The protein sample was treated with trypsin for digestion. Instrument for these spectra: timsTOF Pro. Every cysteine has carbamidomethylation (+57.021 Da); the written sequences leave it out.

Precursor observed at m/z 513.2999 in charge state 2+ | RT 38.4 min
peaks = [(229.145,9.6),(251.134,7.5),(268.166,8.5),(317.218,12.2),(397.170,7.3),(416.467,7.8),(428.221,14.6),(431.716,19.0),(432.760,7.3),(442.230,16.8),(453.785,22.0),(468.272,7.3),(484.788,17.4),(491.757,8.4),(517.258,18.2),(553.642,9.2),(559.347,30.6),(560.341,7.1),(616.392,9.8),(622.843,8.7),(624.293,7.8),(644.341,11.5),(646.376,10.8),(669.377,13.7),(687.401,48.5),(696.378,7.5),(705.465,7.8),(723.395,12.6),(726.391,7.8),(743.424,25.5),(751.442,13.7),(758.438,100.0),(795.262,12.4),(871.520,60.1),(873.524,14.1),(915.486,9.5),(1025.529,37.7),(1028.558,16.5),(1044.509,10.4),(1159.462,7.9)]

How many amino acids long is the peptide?
Residue count: 10.

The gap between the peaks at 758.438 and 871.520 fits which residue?
A residue mass of 113.084, that of leucine or isoleucine (L/I), matches the observed gap of 113.082.

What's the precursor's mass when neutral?
Result 1024.585 Da; calc: (m/z − 1.00728) × 2.

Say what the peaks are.
m/z 317.218: y3 +AVK
m/z 559.347: y5 +IE
m/z 687.401: y6 +Q
m/z 758.438: y7 +A
m/z 871.520: y8 +I
m/z 484.788: y9^2 +P
m/z 268.166: b3 +GPI
m/z 442.230: internal AQIE

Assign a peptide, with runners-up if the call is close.
GPIAQIEAVK
Probability: 0.99
Could also be: none

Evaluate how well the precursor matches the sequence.
That is an error of -6.3 ppm, since the calculated m/z is 513.3031.

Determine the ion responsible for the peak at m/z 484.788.
m/z 484.788 represents y9^2, namely the last 9 residues (PIAQIEAVK), charge 2+.

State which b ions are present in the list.
b3.

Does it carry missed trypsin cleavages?
No.